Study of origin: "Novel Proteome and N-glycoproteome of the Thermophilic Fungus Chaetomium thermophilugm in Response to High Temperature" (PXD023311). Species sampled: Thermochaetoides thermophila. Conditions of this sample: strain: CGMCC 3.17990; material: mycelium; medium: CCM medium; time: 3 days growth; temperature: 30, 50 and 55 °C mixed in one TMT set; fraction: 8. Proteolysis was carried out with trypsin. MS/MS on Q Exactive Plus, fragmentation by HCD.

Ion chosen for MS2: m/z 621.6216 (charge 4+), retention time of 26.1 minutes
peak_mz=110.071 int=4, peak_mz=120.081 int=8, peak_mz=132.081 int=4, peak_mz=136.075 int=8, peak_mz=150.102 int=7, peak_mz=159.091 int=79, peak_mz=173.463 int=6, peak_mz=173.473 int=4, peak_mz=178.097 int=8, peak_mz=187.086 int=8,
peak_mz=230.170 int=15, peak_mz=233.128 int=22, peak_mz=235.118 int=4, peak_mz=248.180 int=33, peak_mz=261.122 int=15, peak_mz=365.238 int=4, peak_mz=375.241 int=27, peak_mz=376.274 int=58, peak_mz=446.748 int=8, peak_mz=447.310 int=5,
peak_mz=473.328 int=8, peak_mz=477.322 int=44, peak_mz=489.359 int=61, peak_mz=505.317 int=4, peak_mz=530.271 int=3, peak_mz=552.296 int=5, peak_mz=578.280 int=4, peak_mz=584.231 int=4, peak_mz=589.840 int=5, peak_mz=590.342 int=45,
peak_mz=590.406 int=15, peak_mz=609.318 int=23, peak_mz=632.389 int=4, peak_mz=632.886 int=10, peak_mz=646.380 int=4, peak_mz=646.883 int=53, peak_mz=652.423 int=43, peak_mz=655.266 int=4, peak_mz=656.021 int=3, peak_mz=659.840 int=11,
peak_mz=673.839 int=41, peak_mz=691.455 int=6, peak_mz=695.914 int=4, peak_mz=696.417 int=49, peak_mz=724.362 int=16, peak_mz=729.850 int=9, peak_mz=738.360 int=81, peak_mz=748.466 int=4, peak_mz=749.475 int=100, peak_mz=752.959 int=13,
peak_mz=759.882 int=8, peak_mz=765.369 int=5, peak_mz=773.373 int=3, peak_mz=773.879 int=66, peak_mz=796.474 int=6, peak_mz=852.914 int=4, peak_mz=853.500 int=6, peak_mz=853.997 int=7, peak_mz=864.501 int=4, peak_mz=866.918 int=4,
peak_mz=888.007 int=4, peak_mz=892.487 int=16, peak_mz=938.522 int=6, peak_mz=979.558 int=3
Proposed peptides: {"[+229.1629]-K[+229.1629]DLYSNIVLSGGSTLTK[+229.1629]": "99%"}
Modifications: a TMT 6/10/11-plex tag on the N-terminus, a TMT 6/10/11-plex tag on K1 and a TMT 6/10/11-plex tag on K17
Molecular formula: C103[13C]12H194N23[15N]3O33
Calculated mass: 2482.4615 Da
Error: -1.7 ppm
Matched intensity: 30%
Bonds covered: 10 of 16
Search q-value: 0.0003
Taxon: Chaetomium thermophilum
Neutral mass: 2482.457 Da
Peak assignments:
peak_mz=110.071 int=4 ion=?, peak_mz=120.081 int=8 ion=?, peak_mz=132.081 int=4 ion=?, peak_mz=136.075 int=8 ion=immonium Y, peak_mz=150.102 int=7 ion=?, peak_mz=159.091 int=79 ion=?, peak_mz=173.463 int=6 ion=?, peak_mz=173.473 int=4 ion=?, peak_mz=178.097 int=8 ion=?, peak_mz=187.086 int=8 ion=?,
peak_mz=230.170 int=15 ion=whole tag, peak_mz=233.128 int=22 ion=?, peak_mz=235.118 int=4 ion=?, peak_mz=248.180 int=33 ion=?, peak_mz=261.122 int=15 ion=?, peak_mz=365.238 int=4 ion=?, peak_mz=375.241 int=27 ion=?, peak_mz=376.274 int=58 ion=y1+, peak_mz=446.748 int=8 ion=?, peak_mz=447.310 int=5 ion=?,
peak_mz=473.328 int=8 ion=?, peak_mz=477.322 int=44 ion=y2+, peak_mz=489.359 int=61 ion=?, peak_mz=505.317 int=4 ion=?, peak_mz=530.271 int=3 ion=?, peak_mz=552.296 int=5 ion=?, peak_mz=578.280 int=4 ion=?, peak_mz=584.231 int=4 ion=?, peak_mz=589.840 int=5 ion=?, peak_mz=590.342 int=45 ion=b6++,
peak_mz=590.406 int=15 ion=y3+, peak_mz=609.318 int=23 ion=?, peak_mz=632.389 int=4 ion=?, peak_mz=632.886 int=10 ion=?, peak_mz=646.380 int=4 ion=?, peak_mz=646.883 int=53 ion=b7++, peak_mz=652.423 int=43 ion=?, peak_mz=655.266 int=4 ion=?, peak_mz=656.021 int=3 ion=?, peak_mz=659.840 int=11 ion=?,
peak_mz=673.839 int=41 ion=?, peak_mz=691.455 int=6 ion=y4+, peak_mz=695.914 int=4 ion=?, peak_mz=696.417 int=49 ion=b8++, peak_mz=724.362 int=16 ion=?, peak_mz=729.850 int=9 ion=?, peak_mz=738.360 int=81 ion=?, peak_mz=748.466 int=4 ion=?, peak_mz=749.475 int=100 ion=?, peak_mz=752.959 int=13 ion=b9++,
peak_mz=759.882 int=8 ion=?, peak_mz=765.369 int=5 ion=?, peak_mz=773.373 int=3 ion=?, peak_mz=773.879 int=66 ion=?, peak_mz=796.474 int=6 ion=b10++, peak_mz=852.914 int=4 ion=?, peak_mz=853.500 int=6 ion=b12++, peak_mz=853.997 int=7 ion=b12++ isotope, peak_mz=864.501 int=4 ion=?, peak_mz=866.918 int=4 ion=?,
peak_mz=888.007 int=4 ion=b13-H2O++, peak_mz=892.487 int=16 ion=?, peak_mz=938.522 int=6 ion=b14-H2O++, peak_mz=979.558 int=3 ion=y8+